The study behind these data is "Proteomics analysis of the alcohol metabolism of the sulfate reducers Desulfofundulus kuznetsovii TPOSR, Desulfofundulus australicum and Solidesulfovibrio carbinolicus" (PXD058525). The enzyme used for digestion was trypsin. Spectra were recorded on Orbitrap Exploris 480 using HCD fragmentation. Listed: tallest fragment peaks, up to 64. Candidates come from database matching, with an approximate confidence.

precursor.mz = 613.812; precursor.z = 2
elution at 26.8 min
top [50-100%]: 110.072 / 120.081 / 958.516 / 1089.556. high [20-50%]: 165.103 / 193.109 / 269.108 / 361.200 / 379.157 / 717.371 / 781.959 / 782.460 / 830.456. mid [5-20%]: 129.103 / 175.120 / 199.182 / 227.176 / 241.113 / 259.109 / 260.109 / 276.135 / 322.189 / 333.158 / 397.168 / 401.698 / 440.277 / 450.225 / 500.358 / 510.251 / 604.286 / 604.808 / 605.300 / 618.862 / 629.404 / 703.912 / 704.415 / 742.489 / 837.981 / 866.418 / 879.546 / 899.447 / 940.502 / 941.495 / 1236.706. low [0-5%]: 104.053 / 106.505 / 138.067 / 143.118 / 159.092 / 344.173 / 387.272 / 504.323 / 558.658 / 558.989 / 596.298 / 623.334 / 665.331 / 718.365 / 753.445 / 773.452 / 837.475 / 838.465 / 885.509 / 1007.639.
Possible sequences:
1. HMQLLNEWR | 0.99
Elemental formula: C54H83N17O14S | Theoretical neutral mass: 1225.6026 Da | Matched intensity: 56% | Bond coverage: 7 of 8 | Source protein: Cytochrome C (C3Y92_18545, A0A4P6I522) | Neutral mass: 1225.609 Da | Residues whose order the peaks leave open: N6-E7
Ions assigned: 104.053 imm(M), 110.072 imm(H), 159.092 imm(W), 175.120 y(1), 199.182 internal LL-CO, 227.176 internal LL, 241.113 a(2), 260.109 internal MQ, 269.108 b(2), 344.173 y(2)-NH3, 361.200 y(2), 379.157 b(3)-H2O, 397.168 b(3), 510.251 b(4), 604.286 y(4), 604.808 precursor-H2O(2+), 605.300 precursor-NH3(2+), 623.334 b(5), 717.371 y(5), 830.456 y(6), 866.418 b(7), 940.502 y(7)-H2O, 941.495 y(7)-NH3, 958.516 y(7), 1089.556 y(8)
Probable co-eluting peptide: FQGVGINDKHIEIIVR, 3+, precursor 613.35. Ions: 276.135 b(2), 333.158 b(3), 387.272 y(3), 500.358 y(4), 629.404 y(5), 742.489 y(6), 879.546 y(7), 1007.639 y(8), 1236.706 y(10)